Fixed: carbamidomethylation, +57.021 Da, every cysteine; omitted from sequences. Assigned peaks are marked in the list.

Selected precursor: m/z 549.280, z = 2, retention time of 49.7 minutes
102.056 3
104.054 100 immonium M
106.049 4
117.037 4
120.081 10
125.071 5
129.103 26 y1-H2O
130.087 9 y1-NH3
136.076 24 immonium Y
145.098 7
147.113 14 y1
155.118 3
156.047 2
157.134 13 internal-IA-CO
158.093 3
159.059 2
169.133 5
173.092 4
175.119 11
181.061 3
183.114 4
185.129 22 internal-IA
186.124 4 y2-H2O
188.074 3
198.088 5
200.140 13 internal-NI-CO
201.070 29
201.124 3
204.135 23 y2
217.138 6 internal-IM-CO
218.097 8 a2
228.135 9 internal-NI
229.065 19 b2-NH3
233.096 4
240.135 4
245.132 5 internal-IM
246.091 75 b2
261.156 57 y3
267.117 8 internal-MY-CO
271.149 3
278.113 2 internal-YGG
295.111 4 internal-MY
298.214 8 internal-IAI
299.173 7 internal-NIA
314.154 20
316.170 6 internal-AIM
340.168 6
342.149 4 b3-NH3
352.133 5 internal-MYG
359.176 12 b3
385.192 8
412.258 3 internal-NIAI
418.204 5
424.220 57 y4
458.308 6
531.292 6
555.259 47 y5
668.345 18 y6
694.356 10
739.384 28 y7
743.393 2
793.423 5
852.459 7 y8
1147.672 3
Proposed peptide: MNIAIMYGGK (confident, 99%)
Elemental formula: C48H80N12O13S2
Calculated mass: 1096.5409 Da
Explained intensity: 77%
Cleavages seen: 8 of 9
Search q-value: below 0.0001
Order taken from the database: M1-N2

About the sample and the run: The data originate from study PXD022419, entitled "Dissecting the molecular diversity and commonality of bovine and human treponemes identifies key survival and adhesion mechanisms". Sample conditions: material: cell pellet. Digestion was done with trypsin. Measurements were performed with Q Exactive as the instrument.